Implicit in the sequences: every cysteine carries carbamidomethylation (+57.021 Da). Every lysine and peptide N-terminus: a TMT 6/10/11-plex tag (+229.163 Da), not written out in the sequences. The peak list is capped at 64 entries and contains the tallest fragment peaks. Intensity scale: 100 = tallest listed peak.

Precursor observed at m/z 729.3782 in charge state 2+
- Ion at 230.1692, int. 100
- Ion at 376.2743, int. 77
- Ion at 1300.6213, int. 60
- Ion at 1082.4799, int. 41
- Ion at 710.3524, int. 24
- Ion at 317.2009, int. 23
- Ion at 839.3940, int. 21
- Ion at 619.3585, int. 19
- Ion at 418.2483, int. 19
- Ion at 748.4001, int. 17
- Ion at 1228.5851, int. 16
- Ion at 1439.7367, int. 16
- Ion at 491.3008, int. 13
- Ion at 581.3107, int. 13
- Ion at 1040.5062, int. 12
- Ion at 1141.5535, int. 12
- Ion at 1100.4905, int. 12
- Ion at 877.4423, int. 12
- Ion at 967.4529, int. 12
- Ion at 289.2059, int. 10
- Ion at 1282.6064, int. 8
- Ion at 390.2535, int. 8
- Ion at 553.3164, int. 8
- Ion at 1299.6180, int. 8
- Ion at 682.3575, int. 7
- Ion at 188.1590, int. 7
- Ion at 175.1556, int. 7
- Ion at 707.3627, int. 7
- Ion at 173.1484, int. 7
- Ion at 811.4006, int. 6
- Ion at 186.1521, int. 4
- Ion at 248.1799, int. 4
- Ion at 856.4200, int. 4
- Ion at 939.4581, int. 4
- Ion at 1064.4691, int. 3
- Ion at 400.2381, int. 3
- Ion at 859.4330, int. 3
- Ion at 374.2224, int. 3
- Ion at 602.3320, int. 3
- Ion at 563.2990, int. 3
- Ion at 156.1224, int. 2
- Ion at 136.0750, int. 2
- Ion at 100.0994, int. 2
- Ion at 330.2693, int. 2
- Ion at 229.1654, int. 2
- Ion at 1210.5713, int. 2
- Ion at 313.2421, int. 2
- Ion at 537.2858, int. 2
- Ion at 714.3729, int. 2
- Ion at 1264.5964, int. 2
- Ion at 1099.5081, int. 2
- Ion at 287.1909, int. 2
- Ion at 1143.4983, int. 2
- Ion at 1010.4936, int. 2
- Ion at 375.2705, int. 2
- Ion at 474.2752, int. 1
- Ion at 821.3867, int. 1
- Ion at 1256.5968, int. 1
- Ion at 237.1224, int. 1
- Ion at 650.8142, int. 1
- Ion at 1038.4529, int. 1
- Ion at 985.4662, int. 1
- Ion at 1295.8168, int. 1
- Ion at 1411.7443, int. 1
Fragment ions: imm. Y = 136.0750, tag ion = 230.1692, a1 = 289.2059, b1 = 317.2009, y1 = 376.2743, a2 = 390.2535, b2-H2O = 400.2381, b2 = 418.2483, y2-NH3 = 474.2752, y2 = 491.3008, a3 = 553.3164, b3-H2O = 563.2990, b3 = 581.3107, y3-NH3 = 602.3320, y3 = 619.3585, a4 = 682.3575, b4 = 710.3524, y4 = 748.4001, a5 = 811.4006, b5-H2O = 821.3867, b5 = 839.3940, y5-H2O = 859.4330, y5 = 877.4423, a6 = 939.4581, b6 = 967.4529, y6 = 1040.5062, b7-H2O = 1064.4691, b7 = 1082.4799, y7 = 1141.5535
Top hit: STYEEQDK (almost certain, 99%)
Modifications: only the fixed ones
Explained intensity: 71%
Cleavages seen: 7 of 7
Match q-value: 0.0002
Protein: Mitochondrial-processing peptidase subunit beta (NEMVEDRAFT_v1g168160, A7S9Y6)
Organism: Nematostella vectensis
Neutral mass: 1456.742 Da

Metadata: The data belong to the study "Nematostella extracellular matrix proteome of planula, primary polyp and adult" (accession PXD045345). The sample material stems from Nematostella vectensis. Experimental condition: material: decellularized mesoglea (extracellular matrix). Proteolysis was carried out with trypsin. MS/MS acquired on Q Exactive.